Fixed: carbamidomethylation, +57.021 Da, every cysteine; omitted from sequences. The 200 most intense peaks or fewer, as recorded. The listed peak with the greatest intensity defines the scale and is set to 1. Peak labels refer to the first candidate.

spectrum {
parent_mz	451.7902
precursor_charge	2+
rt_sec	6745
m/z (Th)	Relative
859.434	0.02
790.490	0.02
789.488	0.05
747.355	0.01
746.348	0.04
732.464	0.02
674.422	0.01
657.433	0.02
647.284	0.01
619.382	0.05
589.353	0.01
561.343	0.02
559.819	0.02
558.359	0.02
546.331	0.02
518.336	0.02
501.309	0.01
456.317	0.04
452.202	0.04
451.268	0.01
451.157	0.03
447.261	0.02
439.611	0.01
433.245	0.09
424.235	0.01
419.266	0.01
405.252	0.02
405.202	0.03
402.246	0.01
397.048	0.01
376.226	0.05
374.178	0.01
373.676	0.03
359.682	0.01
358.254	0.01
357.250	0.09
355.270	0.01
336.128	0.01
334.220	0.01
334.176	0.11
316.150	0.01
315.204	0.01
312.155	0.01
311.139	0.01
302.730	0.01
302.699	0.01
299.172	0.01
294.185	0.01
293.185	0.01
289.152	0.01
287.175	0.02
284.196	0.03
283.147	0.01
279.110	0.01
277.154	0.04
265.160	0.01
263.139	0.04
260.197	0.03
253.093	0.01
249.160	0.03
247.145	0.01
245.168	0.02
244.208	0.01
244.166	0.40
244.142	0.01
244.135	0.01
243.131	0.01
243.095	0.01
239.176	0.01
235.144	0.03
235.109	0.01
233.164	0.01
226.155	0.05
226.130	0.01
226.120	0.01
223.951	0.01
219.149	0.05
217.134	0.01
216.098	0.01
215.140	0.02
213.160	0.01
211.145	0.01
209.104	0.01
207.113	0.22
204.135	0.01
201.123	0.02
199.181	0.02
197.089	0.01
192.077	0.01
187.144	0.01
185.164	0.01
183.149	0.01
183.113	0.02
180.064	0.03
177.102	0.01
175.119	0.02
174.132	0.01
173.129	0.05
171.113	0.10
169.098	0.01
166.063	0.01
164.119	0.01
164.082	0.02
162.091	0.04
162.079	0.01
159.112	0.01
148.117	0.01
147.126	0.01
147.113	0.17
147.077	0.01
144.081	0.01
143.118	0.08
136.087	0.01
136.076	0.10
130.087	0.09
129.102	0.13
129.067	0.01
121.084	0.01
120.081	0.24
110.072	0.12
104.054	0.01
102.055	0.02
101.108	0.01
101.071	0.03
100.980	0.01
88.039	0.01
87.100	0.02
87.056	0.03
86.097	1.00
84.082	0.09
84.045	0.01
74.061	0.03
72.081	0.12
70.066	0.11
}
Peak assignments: y1 +K (147.113), y2 +P (244.166), y3 +L (357.250), y4 +V (456.317), y5 +Y (619.382), y6 +L (732.464), y7 +G (789.488), b2 +LG (171.113), b3 +L (284.196), b4 +Y (447.261), b5 +V (546.331), y1-H2O (129.102), y1-NH3 (130.087), y2-H2O (226.155), a2 (143.118), a4 (419.266), a5 (518.336), internal-LP-CO (183.149), internal-VL-CO (185.164), internal-LP (211.145), internal-VL (213.160), internal-YV-CO (235.144), internal-LY-CO (249.160), internal-YV (263.139), internal-LY (277.154), internal-GLY (334.176), internal-LYV (376.226), internal-GLYV (433.245), P immonium (70.066), V immonium (72.081), K-NH3 immonium (84.082), L/I immonium (86.097), K immonium (101.108), Y immonium (136.076), L/I immonium 13C (87.100), y1 13C (148.117), y2 13C (245.168), y3 13C (358.254), y7 13C (790.490)
Sequences that fit:
- LGLYVLPK (0.99)
Modifications: none
Molecular formula: C45H75N9O10
Theoretical neutral mass: 901.5637 Da
Error: +2.4 ppm
Species: Caenorhabditis elegans

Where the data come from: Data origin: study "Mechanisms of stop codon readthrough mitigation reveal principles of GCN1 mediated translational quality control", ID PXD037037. Species in the dataset: Caenorhabditis elegans and Homo sapiens. Protein cleavage by trypsin. Fragmentation was carried out by HCD, with Q Exactive HF as the instrument.